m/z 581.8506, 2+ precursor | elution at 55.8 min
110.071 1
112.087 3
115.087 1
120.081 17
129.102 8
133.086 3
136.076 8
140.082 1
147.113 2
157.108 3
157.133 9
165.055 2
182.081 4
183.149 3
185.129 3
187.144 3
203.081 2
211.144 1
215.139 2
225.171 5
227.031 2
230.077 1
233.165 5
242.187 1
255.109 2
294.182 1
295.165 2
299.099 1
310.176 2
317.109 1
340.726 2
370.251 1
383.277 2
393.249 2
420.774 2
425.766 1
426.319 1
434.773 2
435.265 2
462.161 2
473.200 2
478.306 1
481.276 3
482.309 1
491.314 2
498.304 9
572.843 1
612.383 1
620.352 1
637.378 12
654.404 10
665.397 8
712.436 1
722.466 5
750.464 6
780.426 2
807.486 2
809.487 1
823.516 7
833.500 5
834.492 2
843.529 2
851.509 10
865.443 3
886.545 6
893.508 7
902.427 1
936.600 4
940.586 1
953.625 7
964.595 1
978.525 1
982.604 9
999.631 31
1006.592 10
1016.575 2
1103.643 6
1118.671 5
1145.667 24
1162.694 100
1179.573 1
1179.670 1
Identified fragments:
182.081,y1
295.165,y2
665.397,y5
780.426,y6
893.508,y7
1006.592,y8
383.277,b3
498.304,b4
654.404,b5
434.773,b7^2
491.314,b8^2
481.276,b4-NH3
637.378,b5-NH3
750.464,b6-NH3
851.509,b7-NH3
425.766,b7-H2O^2
964.595,b8-NH3
482.309,b8-H2O^2
572.843,parent-H2O^2
1162.694,parent
112.087,R-NH3 immonium
136.076,Y immonium
Peptide candidates:
  RLIDRITLY (99%)
Modifications: none; Chemical formula: C53H91N15O14; Share of listed intensity explained: 47%; Protein match: Nesprin-1 (SYNE1, Q8NF91); Position in protein: 6724-6732; Protein's organism: Homo sapiens; Residues the ladder does not order: I6-T7

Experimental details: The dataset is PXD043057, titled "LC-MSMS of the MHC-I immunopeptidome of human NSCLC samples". Biological source: Homo sapiens. Peptides analyzed as is, no protease digest. The instrument was orbitrap.